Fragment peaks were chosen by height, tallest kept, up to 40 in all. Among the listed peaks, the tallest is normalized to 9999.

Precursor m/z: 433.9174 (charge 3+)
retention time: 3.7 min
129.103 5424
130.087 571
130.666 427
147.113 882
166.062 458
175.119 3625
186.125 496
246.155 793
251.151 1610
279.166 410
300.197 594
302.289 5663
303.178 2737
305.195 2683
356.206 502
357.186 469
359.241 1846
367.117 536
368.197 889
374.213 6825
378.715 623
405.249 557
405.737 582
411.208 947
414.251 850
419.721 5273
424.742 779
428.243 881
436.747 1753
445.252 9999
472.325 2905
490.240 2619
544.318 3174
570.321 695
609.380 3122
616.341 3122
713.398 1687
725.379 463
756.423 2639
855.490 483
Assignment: KAKVEAEVAAGAR
Probability correct: 0.99
Runners-up: nothing close
Monoisotopic mass: 1298.7306 Da; Cleavages seen: 6 of 12; Source protein: Periaxin (PRX, Q9BXM0); Taxon: Homo sapiens; Observed mass: 1298.730 Da; Order not shown by the fragments: K1-E7
Annotation:
129.103 5424 ?
130.087 571 ?
130.666 427 ?
147.113 882 ?
166.062 458 ?
175.119 3625 y1
186.125 496 ?
246.155 793 y2
251.151 1610 ?
279.166 410 ?
300.197 594 ?
302.289 5663 ?
303.178 2737 y3
305.195 2683 ?
356.206 502 y4-H2O
357.186 469 y4-NH3
359.241 1846 ?
367.117 536 ?
368.197 889 ?
374.213 6825 y4
378.715 623 b7²⁺
405.249 557 ?
405.737 582 ?
411.208 947 ?
414.251 850 ?
419.721 5273 ?
424.742 779 ?
428.243 881 ?
436.747 1753 ?
445.252 9999 y5
472.325 2905 ?
490.240 2619 ?
544.318 3174 y6
570.321 695 ?
609.380 3122 ?
616.341 3122 ?
713.398 1687 ?
725.379 463 ?
756.423 2639 b7
855.490 483 b8

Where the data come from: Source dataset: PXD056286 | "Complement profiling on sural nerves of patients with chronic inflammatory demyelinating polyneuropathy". Species sampled: Homo sapiens. Experimental condition: material: sural nerve. The digest was prepared with trypsin. Spectra from Q Exactive HF, fragmentation method HCD.